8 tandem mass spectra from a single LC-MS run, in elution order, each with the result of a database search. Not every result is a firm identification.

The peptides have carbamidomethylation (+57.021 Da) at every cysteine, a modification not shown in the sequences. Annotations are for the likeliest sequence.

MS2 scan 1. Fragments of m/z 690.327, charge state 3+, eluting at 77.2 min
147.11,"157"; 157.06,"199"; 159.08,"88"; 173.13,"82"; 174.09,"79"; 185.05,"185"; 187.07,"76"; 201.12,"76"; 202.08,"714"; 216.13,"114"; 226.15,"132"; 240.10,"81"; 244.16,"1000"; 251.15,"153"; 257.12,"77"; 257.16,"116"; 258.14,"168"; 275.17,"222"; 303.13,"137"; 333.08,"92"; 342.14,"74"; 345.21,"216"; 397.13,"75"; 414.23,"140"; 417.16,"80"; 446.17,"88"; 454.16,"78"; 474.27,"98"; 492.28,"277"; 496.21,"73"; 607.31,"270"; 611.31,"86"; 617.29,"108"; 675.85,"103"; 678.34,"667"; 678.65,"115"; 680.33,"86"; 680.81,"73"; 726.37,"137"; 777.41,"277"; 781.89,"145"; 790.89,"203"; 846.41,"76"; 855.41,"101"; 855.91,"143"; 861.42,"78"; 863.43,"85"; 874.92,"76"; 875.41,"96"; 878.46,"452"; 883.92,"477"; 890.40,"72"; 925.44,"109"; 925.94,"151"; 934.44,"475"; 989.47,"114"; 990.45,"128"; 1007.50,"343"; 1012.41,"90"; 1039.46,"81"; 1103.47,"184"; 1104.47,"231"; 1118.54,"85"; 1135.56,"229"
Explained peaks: y1 (147.11), int(TG) (159.08), int(TV-28) (173.13), a2 (174.09), b2-17 (185.05), int(GE) (187.07), int(TV) (201.12), b2 (202.08), int(SK) (216.13), y2-18 (226.15), y2 (244.16), int(KQ) (257.16), b3 (303.13), b4-18 (342.14), y3 (345.21), int(TGEE) (417.16), y4-18 (474.27), y4 (492.28), y5 (607.31), y12^2+ (675.85), y6 (678.34), y13^2+ (726.37), y7 (777.41), y14-18^2+ (781.89), y14^2+ (790.89), y15-18^2+ (846.41), y15^2+ (855.41), y15^2+ iso1 (855.91), y16-18^2+ (874.92), y16-17^2+ (875.41), y8 (878.46), y16^2+ (883.92), y17-18^2+ (925.44), y17-17^2+ (925.94), y17^2+ (934.44), y9 (1007.50), y10-17 (1118.54), y10 (1135.56)
Top hit: SNTGEETSKQETVADFTPK - 0.99
Precursor neutral mass: 2067.959 Da

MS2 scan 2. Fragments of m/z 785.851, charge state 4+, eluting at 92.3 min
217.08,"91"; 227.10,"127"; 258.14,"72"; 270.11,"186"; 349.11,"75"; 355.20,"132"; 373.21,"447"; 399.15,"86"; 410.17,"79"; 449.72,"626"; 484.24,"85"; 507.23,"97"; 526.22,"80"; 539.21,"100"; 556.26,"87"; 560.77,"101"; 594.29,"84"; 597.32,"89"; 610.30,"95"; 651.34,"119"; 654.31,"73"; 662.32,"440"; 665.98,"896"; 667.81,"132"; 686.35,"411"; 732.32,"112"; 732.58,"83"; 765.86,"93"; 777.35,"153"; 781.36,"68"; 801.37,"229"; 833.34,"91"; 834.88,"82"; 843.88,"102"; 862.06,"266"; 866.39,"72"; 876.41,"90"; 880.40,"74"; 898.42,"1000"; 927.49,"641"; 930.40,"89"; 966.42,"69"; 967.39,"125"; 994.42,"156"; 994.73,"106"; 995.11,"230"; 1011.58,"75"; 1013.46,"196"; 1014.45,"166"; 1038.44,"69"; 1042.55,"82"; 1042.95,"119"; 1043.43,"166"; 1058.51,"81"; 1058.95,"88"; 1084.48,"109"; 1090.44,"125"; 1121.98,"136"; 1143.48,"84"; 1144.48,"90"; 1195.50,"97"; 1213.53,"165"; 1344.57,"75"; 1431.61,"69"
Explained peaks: int(EP) (227.10), y2-18 (258.14), int(GPD) (270.11), y3-18 (355.20), y3 (373.21), int(GPDE) (399.15), b5-18 (410.17), y8^2+ (449.72), y4-17 (484.24), y9^2+ (507.23), int(PDGQQ) (526.22), b6-18 (539.21), int(PEKLE) (597.32), y6 (686.35), p-18^4+ (781.36), y7 (801.37), y23^3+ (862.06), y8-18 (880.40), y8 (898.42), y16^2+ (930.40), y18^2+ (994.42), y9 (1013.46), y19^2+ (1058.95), y10 (1084.48), b21^2+ (1121.98), y11-18 (1195.50), y11 (1213.53), y12 (1344.57)
Top hit: GTGPDEPEKLEGAEEEKMEADPDGQQPEK - 0.90
Precursor neutral mass: 3139.375 Da

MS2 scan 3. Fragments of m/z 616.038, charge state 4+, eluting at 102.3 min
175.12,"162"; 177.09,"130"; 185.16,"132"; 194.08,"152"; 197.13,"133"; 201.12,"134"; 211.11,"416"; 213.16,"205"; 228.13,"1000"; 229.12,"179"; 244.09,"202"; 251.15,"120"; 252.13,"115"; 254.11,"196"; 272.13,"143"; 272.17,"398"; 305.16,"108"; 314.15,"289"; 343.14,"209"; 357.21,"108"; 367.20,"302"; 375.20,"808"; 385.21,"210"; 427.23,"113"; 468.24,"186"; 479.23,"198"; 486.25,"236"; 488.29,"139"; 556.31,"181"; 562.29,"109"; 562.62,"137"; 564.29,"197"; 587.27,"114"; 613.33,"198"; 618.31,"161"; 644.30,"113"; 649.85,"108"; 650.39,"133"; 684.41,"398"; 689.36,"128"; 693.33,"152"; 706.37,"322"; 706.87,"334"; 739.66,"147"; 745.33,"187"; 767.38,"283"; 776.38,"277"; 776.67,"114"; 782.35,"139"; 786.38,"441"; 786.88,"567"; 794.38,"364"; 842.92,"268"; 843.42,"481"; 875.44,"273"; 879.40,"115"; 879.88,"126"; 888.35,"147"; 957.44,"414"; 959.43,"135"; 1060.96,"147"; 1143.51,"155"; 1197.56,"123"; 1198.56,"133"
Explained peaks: y2 (177.09), b2-17 (211.11), b2 (228.13), y3 (314.15), y4 (427.23), y8^2+ (479.23), y5 (564.29), y6 (693.33), y19^3+ (745.33), y7-18 (776.38), y7 (794.38), y15^2+ (879.40), y8 (957.44), y18^2+ (1060.96), y10 (1143.51)
Top hit: VQIDTFKQNEN[+0.9840]GEYTEHLHSA - 0.75; or VQIDTFKQN[+0.9840]ENGEYTEHLHSA - 0.15; or VQIDTFKQ[+0.9840]NENGEYTEHLHSA - 0.10
Precursor neutral mass: 2460.123 Da

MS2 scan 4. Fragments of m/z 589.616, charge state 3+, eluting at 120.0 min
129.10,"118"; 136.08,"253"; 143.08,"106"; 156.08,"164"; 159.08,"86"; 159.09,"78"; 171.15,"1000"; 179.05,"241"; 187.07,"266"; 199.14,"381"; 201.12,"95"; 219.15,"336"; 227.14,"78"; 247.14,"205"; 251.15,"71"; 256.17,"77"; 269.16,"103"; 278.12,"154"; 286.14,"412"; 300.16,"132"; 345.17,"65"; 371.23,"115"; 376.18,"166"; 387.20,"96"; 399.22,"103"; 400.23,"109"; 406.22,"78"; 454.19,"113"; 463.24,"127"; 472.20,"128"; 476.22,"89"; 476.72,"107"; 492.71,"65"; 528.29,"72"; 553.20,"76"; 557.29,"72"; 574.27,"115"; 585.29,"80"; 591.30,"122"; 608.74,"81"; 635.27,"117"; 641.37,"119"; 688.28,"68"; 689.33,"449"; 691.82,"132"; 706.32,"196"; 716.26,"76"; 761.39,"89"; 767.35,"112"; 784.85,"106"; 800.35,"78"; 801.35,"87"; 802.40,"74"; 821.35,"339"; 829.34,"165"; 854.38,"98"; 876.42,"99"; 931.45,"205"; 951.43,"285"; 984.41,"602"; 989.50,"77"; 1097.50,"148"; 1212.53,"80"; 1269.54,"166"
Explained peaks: Y immonium (136.08), y1 (156.08), int(GE-28) (159.08), a2 (171.15), int(GE) (187.07), b2 (199.14), y2-18 (251.15), b3 (256.17), y2 (269.16), int(VGE) (286.14), int(GEL) (300.16), int(VGEL) (399.22), y3 (406.22), y4 (463.24), y8^2+ (492.71), y5-17 (574.27), y5 (591.30), y11^2+ (635.27), y12^2+ (691.82), y6 (706.32), y14^2+ (784.85), y7 (821.35), y8 (984.41), y9 (1097.50), y10 (1212.53), y11 (1269.54)
Top hit: VVGELGDIYDDQGHIH - 0.99
Precursor neutral mass: 1765.826 Da

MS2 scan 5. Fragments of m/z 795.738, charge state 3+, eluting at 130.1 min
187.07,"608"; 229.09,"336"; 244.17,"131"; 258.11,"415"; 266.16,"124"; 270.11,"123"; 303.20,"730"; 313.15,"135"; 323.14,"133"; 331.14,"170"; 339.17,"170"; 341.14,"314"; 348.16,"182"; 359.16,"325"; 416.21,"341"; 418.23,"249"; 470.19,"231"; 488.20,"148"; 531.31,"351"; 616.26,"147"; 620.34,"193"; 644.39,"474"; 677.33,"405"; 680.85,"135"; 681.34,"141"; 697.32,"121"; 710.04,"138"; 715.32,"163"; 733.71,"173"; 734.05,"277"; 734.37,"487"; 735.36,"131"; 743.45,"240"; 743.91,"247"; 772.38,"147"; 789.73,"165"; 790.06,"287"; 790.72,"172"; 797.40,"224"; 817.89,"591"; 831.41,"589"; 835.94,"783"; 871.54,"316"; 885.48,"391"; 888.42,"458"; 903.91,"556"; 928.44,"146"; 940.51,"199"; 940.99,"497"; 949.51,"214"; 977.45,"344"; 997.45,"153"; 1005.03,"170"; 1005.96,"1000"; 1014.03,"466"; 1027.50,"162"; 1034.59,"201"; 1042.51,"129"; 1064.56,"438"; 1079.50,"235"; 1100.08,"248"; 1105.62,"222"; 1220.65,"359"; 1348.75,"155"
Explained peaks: b2 (187.07), b3 (258.11), y5^2+ (266.16), y3 (303.20), b4-18 (341.14), b4 (359.16), y4 (418.23), b5-18 (470.19), b5 (488.20), y5 (531.31), b6 (616.26), y6 (644.39), b7-18 (697.32), y19^3+ (710.04), b7 (715.32), p-18^3+ (789.73), p-17^3+ (790.06), y15^2+ (835.94), y16^2+ (885.48), y17-18^2+ (940.51), y17-17^2+ (940.99), y17^2+ (949.51), y18-18^2+ (1005.03), y18^2+ (1014.03), y9 (1034.59), y19^2+ (1064.56), y20^2+ (1100.08), y10 (1105.62), y11 (1220.65), y12 (1348.75)
Top hit: ADATEQVGQHKDAYQVILDGVK - 0.99
Precursor neutral mass: 2384.192 Da

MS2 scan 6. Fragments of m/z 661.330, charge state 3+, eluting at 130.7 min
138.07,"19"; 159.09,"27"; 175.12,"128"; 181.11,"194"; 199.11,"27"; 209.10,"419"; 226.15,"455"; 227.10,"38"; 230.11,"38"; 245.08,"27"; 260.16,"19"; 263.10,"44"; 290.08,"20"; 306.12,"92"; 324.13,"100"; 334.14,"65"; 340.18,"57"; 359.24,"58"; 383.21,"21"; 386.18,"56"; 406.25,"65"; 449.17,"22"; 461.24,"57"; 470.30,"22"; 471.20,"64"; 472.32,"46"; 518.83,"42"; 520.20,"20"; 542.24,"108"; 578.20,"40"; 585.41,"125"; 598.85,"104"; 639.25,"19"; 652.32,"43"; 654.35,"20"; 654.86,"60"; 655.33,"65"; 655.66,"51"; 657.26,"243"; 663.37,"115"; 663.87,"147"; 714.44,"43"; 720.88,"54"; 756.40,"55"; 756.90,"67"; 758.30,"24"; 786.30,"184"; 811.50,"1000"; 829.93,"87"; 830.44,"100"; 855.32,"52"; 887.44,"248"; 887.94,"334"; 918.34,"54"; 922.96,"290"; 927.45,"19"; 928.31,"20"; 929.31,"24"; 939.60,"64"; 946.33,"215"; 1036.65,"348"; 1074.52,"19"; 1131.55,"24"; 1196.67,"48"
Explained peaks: y1 (175.12), a2 (181.11), int(PE-28) (199.11), b2 (209.10), int(PK) (226.15), int(PE) (227.10), int(DE) (245.08), int(DF) (263.10), int(EC) (290.08), b3-18 (306.12), b3 (324.13), int(ADF) (334.14), int(PEL) (340.18), y3 (359.24), int(CPK) (386.18), y7^2+ (406.25), int(DFAD) (449.17), y8^2+ (470.30), b4 (471.20), y4 (472.32), y9^2+ (518.83), b5 (542.24), y5 (585.41), y10^2+ (598.85), b6-18 (639.25), y11-18^2+ (654.35), p-17^3+ (655.66), b6 (657.26), y11^2+ (663.37), y11^2+ iso1 (663.87), y6 (714.44), y12^2+ (720.88), y13^2+ (756.40), y13^2+ iso1 (756.90), a7 (758.30), b7 (786.30), y7 (811.50), y14^2+ (829.93), y14^2+ iso1 (830.44), y15^2+ (887.44), y15^2+ iso1 (887.94), a8 (918.34), y16^2+ (922.96), y8 (939.60), b8 (946.33), y9 (1036.65), y10 (1196.67)
Top hit: HADFADECPKPELLAIR - 0.99
Precursor neutral mass: 1980.968 Da

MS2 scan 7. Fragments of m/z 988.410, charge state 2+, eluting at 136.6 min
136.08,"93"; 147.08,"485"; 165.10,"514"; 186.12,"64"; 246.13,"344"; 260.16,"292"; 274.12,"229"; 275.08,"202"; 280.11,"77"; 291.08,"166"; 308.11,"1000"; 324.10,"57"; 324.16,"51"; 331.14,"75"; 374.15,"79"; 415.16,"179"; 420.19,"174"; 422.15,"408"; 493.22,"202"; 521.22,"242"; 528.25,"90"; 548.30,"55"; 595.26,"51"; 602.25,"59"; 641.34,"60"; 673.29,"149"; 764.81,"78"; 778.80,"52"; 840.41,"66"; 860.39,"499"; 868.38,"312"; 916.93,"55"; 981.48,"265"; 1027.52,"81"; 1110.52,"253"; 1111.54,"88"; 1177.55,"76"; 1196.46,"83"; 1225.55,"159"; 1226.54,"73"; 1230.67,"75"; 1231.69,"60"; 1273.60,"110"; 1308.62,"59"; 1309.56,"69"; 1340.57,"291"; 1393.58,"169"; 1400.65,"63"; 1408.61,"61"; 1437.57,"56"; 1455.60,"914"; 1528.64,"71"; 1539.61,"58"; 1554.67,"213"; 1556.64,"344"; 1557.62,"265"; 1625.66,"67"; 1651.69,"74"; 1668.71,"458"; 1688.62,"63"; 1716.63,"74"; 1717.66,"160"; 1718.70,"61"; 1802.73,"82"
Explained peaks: Y immonium (136.08), y1 (147.08), int(CI-28) (246.13), y2 (260.16), int(CI) (274.12), int(CN) (275.08), a2 (280.11), b2 (308.11), int(YC) (324.10), int(CNV) (374.15), y3 (420.19), b3 (422.15), a4 (493.22), b4 (521.22), y6 (868.38), y7 (981.48), y8 (1110.52), y9 (1225.55), y10 (1340.57), b11 (1393.58), y11-18 (1437.57), y11 (1455.60), a12 (1528.64), b12-17 (1539.61), y12 (1554.67), b12 (1556.64), y13-17 (1651.69), y13 (1668.71)
Top hit: FCNVDDDELREYCIQ - 0.99
Precursor neutral mass: 1974.805 Da

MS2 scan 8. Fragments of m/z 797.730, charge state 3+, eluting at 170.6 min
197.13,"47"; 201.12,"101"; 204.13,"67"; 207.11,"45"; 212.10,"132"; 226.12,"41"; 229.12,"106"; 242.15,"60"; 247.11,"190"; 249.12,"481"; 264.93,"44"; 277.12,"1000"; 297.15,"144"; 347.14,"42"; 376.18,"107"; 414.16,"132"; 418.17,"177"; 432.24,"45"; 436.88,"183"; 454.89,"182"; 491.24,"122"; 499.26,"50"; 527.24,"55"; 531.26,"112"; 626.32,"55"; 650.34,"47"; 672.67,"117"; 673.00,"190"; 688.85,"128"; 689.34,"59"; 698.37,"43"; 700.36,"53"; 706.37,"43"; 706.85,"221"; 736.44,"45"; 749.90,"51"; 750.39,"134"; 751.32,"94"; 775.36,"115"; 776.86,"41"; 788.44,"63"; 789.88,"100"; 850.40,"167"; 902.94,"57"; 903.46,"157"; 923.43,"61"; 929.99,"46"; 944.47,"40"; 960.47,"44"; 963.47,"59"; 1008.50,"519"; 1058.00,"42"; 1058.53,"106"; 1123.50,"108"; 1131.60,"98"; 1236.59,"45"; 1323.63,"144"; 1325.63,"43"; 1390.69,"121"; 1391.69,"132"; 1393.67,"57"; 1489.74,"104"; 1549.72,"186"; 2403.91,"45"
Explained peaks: y2 (204.13), a2 (249.12), b2 (277.12), b3 (376.18), int(PNSD) (414.16), y4 (432.24), int(PNSDI) (527.24), y18^3+ (672.67), y7 (788.44), y16^2+ (902.94), y18^2+ (1008.50), y10 (1131.60), y12 (1390.69), y12 iso1 (1391.69), y13 (1489.74)
Top hit: FEVPNSDIVCVEVDKEVVEGK - 0.90
Precursor neutral mass: 2390.168 Da

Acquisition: The sample is from Homo sapiens. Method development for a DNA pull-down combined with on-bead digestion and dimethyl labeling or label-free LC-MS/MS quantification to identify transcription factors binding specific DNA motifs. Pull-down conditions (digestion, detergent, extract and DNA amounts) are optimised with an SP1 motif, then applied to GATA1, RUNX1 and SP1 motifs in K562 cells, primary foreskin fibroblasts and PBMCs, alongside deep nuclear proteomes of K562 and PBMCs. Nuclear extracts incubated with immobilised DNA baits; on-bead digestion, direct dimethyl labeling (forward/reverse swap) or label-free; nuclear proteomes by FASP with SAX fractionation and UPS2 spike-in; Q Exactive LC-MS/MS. Sample details: strain: K562; treatment: none (nuclear proteome); extract: nuclear extract, FASP digest; method: label-free, UPS2 spike-in. Fragmentation by HCD.